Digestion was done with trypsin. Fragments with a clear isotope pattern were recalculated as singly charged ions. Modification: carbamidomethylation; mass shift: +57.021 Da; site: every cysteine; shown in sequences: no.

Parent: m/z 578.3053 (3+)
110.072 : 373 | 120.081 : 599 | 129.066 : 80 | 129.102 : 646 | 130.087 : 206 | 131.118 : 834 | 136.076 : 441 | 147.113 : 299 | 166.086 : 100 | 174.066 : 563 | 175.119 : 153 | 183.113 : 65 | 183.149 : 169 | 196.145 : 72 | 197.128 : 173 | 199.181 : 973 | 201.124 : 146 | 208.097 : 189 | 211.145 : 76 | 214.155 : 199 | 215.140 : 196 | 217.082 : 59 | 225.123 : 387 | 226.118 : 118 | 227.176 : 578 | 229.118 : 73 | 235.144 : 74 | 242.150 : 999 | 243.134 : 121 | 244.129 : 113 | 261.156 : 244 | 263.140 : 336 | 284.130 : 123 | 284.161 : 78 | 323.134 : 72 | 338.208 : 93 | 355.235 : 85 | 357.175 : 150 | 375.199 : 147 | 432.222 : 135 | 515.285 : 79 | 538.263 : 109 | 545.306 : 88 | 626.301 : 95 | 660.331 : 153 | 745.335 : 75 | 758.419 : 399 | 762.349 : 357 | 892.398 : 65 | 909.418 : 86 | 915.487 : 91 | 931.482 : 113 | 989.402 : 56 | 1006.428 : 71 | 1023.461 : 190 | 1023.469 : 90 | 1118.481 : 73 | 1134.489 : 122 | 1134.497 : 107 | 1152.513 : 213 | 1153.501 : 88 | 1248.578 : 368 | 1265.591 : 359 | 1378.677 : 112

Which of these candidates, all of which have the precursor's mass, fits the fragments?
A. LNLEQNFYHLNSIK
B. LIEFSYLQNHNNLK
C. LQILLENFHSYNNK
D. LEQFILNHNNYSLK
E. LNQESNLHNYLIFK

C, peptide LQILLENFHSYNNK.

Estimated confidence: 99%
Labelled peaks:
- 147.11: y1
- 261.16: y2
- 375.20: y3
- 538.26: y4
- 762.35: y6
- 909.42: y7
- 1023.46: y8
- 1152.51: y9
- 1265.59: y10
- 1378.68: y11
- 242.15: b2
- 355.24: b3
- 129.10: y1-H2O
- 130.09: y1-NH3
- 244.13: y2-NH3
- 745.34: y6-NH3
- 892.40: y7-NH3
- 1006.43: y8-NH3
- 1134.50: y9-H2O
- 1248.58: y10-NH3
- 225.12: b2-NH3
- 338.21: b3-NH3
- 214.16: a2
- 199.18: IL-CO internal
- 215.14: LE-CO internal
- 227.18: IL internal
- 243.13: LE internal
- 357.18: LEN internal
- 110.07: Imm-H
- 120.08: Imm-F
- 136.08: Imm-Y